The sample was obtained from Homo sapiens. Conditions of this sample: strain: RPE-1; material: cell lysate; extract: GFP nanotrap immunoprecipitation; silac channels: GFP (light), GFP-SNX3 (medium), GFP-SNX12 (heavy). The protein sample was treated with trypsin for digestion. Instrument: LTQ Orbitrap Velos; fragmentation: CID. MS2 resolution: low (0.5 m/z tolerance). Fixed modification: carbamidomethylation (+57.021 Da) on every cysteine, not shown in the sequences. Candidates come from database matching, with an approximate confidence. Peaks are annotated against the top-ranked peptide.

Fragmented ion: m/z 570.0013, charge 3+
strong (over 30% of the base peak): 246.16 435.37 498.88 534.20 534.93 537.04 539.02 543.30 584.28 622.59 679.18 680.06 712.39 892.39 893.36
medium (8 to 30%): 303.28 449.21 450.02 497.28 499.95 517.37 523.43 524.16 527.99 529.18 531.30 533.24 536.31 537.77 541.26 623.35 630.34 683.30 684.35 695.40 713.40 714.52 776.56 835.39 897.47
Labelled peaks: 497.28 -> y5, 584.28 -> y6 +S, 712.39 -> y7 +Q, 622.59 -> y12^2, 679.18 -> y13^2 +L, 776.56 -> y15^2 +GH, 537.04 -> y16^3 +G, 630.34 -> b6, 897.47 -> b9 +PGI, 449.21 -> b9^2, 498.88 -> b10^2 +V, 695.40 -> y7-17, 713.40 -> y7 M+1
Likeliest peptide: VGGHLR[Label:13C(6)15N(4)]PGIVQSGGVVR[Label:13C(6)15N(4)]
Confidence: near certain, 99%
Next best: none
Formula: C61[13C]12H126N18[15N]8O20
Calculated mass: 1706.9807 Da
Matched intensity: 39%
Bonds covered: 9 of 16
Protein match: Basement membrane-specific heparan sulfate proteoglycan core protein (HSPG2, P98160)
Residues: 3525-3541
Organism: Homo sapiens
Precursor neutral mass: 1706.982 Da
Residues the ladder does not order: G3-H4, P7-I9, G13-R17